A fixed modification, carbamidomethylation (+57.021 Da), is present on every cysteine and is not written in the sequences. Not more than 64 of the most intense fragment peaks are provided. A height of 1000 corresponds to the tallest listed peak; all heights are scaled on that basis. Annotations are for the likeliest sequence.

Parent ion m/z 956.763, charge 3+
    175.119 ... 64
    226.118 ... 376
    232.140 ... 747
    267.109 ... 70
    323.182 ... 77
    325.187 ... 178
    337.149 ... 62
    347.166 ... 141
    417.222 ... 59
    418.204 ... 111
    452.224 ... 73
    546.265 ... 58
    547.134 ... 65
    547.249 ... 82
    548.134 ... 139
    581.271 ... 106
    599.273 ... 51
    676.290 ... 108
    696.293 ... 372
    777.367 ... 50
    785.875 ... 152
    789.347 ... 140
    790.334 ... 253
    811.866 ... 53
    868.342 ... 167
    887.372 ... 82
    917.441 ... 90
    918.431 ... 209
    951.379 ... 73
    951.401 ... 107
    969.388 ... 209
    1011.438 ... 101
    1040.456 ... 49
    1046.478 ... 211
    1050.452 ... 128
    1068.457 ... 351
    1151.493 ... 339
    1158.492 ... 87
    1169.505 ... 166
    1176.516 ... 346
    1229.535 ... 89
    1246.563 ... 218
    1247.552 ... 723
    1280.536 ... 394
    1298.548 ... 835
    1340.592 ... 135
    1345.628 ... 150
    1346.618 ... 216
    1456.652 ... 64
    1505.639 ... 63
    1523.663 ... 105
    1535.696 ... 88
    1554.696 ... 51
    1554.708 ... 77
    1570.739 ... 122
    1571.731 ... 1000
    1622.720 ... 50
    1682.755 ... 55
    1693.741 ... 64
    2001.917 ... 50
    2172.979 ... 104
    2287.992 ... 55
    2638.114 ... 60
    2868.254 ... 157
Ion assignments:
175.12,y1 +R
232.14,y2 +G
417.22,y4 +AN
546.27,y5 +E
789.35,y7 +NE
917.44,y8 +K
1046.48,y9 +E
1246.56,y11 +AE
1345.63,y12 +V
1570.74,y14 +PQ
785.88,y14^2
2172.98,y20
323.18,b3 +KGH
452.22,b4 +E
581.27,b5 +E
696.29,b6 +N[Deamidated]
868.34,b8 +GD
969.39,b9 +T
1068.46,b10 +V
1169.51,b11 +T
1298.55,b12 +E
1523.66,b14 +PQ
1622.72,b15 +V
811.87,b15^2
1158.49,y10-NH3
1229.54,y11-NH3
1456.65,y13-NH3
777.37,y14-NH3^2
1682.76,y15-NH3
951.38,b9-H2O
1050.45,b10-H2O
1151.49,b11-H2O
1280.54,b12-H2O
1505.64,b14-H2O
1040.46,a10
226.12,internal PQ
267.11,internal HE
325.19,internal PQV
Best hit: KGHEEN[Deamidated]GDTVTEPQVAEEKNEEANGR (0.98)
Chemical formula: C115H182N36O50
Monoisotopic mass: 2867.2806 Da
Explained intensity: 60%
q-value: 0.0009

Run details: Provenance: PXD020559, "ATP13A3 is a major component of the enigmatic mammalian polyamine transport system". Organism: Cricetulus griseus. Recorded for this sample: strain: CHO cells; material: cells; extract: membrane fraction. Protease: trypsin. Spectra from Q Exactive HF. Fragment m/z values are singly charged equivalents where a charge could be assigned, and as recorded otherwise.